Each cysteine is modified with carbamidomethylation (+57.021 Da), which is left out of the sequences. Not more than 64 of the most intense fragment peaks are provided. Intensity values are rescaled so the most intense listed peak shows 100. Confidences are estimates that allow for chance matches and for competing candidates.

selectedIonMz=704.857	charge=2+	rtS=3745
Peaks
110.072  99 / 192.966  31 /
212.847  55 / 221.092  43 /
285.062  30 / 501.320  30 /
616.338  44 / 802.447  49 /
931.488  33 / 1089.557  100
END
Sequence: YGVGTESVDLAAAR, probable, 90%
Neutral mass: 1407.699 Da; Residues whose order the peaks leave open: Y1-G2, G4-T5, S7-V8, L10-R14
Peak labels: b2 at 221.092, y5 at 501.320, y6 at 616.338, y8 at 802.447, y9 at 931.488, y11 at 1089.557

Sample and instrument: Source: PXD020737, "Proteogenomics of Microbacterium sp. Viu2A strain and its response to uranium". Sampled organism(s): Microbacterium sp. Digestion enzyme: trypsin. Instrument: Q Exactive HF.